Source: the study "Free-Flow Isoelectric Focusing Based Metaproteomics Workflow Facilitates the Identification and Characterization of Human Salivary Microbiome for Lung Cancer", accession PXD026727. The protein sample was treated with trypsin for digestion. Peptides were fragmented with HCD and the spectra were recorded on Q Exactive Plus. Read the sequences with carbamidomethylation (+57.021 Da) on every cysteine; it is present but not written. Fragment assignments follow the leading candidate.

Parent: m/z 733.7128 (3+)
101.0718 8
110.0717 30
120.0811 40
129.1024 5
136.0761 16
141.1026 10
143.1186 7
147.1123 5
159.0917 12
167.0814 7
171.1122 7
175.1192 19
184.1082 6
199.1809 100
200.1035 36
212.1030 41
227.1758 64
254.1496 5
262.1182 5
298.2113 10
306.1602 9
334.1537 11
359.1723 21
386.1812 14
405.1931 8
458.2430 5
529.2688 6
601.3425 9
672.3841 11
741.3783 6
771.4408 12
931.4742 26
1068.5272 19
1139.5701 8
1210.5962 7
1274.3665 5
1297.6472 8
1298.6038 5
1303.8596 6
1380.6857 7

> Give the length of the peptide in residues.
20 residues long.

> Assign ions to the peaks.
175.1192: y1 +R | 601.3425: y5 | 672.3841: y6 +A | 771.4408: y7 +V | 931.4742: y8 +C | 1068.5272: y9 +H | 1139.5701: y10 +A | 1210.5962: y11 +A | 1297.6472: y12 +S | 227.1758: b2 +LI | 298.2113: b3 +A | 1380.6857: y13-CH4SO | 199.1809: a2 | 143.1186: int(VA-CO) | 171.1122: int(VA) | 184.1082: int(PN-CO) | 212.1030: int(PN) | 262.1182: int(NF) | 359.1723: int(PNF) | 458.2430: int(PNFV) | 110.0717: Imm-H | 120.0811: Imm-F

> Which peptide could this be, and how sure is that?
LIAPNFVM[+15.9949]SAAHCVANVNVR
Assignment confidence: 99%
Could also be: n/a

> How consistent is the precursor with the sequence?
theoretical_mz=733.7102; error=+3.5 ppm.